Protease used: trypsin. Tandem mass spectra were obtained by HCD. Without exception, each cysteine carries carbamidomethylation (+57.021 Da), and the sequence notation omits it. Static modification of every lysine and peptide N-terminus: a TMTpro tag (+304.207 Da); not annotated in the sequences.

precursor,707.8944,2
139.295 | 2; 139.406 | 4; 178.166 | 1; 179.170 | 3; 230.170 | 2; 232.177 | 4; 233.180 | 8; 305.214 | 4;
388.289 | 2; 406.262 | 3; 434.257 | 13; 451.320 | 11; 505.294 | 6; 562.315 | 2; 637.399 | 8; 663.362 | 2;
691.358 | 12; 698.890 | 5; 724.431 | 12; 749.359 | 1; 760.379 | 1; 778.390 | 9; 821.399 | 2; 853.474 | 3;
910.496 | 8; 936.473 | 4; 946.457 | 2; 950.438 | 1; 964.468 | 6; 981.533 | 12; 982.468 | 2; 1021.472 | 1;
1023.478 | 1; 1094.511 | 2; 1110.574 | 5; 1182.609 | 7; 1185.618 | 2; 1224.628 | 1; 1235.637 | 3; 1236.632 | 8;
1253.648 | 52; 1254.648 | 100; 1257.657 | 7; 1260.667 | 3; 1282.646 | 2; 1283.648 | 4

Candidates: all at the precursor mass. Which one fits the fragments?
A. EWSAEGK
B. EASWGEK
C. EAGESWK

EAGESWK (C). b and y ions with a match: 5 for A, 7 for B and 12 for C.

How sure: 99%
Ion assignments: 305.214: whole tag; 406.262: a1; 434.257: b1; 451.320: y1; 505.294: b2; 562.315: b3; 637.399: y2; 663.362: a4; 691.358: b4; 698.890: precursor-H2O++; 724.431: y3; 760.379: b5-H2O; 778.390: b5; 853.474: y4; 910.496: y5; 936.473: a6; 946.457: b6-H2O; 964.468: b6; 981.533: y6